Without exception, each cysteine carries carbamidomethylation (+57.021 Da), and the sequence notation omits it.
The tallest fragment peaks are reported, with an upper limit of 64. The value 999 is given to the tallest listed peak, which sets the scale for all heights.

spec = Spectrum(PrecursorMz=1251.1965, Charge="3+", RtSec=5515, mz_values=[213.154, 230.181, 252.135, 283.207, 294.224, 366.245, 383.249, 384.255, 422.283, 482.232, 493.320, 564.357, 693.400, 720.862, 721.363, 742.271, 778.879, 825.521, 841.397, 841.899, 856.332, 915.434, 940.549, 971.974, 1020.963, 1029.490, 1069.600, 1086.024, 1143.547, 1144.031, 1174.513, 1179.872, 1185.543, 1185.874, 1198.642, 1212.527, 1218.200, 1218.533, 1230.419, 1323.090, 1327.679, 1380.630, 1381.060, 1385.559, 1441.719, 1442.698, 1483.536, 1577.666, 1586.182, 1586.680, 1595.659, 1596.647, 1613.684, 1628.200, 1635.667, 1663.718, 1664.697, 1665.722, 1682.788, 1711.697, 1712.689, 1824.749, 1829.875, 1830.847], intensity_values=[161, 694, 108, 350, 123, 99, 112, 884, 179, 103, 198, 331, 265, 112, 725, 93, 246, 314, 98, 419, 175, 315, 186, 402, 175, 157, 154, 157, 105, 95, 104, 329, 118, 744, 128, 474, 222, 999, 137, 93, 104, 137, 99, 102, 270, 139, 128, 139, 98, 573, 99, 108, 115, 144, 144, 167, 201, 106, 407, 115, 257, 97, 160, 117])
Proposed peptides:
1. K[Label:2H(4)]PAT[Phospho]PAEDDEDDDIDLFGS[Phospho]DNEEEDK[Label:2H(4)]EAAQLR[Label:13C(6)], secure, 98%
Calculated mass: 3750.5530 Da
Backbone bonds with an ion: 17 of 31
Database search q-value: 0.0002
Precursor neutral mass: 3750.568 Da
Order not shown by the fragments: K1-P2, A3-T4, P5-D13, I14-D15, F17-S19, L31-R32
Explained peaks: 213.154 b2-NH3+, 230.181 b2+, 283.207 b3-H2O+, 294.224 y2+, 384.255 b4-H3PO4+, 422.283 y3+, 482.232 b4+, 493.320 y4+, 564.357 y5+, 693.400 y6+, 721.363 y12++, 742.271 b13++, 778.879 y13++, 825.521 y7+, 841.899 y15-H3PO4++, 856.332 b15++, 915.434 y16-H3PO4++, 940.549 y8+, 971.974 y17-H3PO4++, 1020.963 y17++, 1029.490 y18-H3PO4++, 1069.600 y9+, 1086.024 y19-H3PO4++, 1143.547 y20-H3PO4++, 1198.642 y10+, 1218.533 p-H3PO4+++, 1323.090 y23-H3PO4++, 1327.679 y11+, 1385.559 b13-H3PO4+, 1441.719 y12+, 1483.536 b13+, 1586.680 y28-H3PO4++, 1613.684 b15-H3PO4+, 1635.667 y28++, 1682.788 y15-H3PO4+, 1824.749 b16+, 1829.875 y16-H3PO4+

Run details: Species: Homo sapiens. Recorded for this sample: strain: Jurkat (CD22BBz CAR clone) co-incubated with NALM6; material: cells; time: 15 min co-incubation; extract: phosphopeptides (TiO2 and Fe-NTA enrichment); fraction: high pH fraction 6. The proteins had been digested by trypsin. Spectra were recorded on Q Exactive HF-X using HCD fragmentation.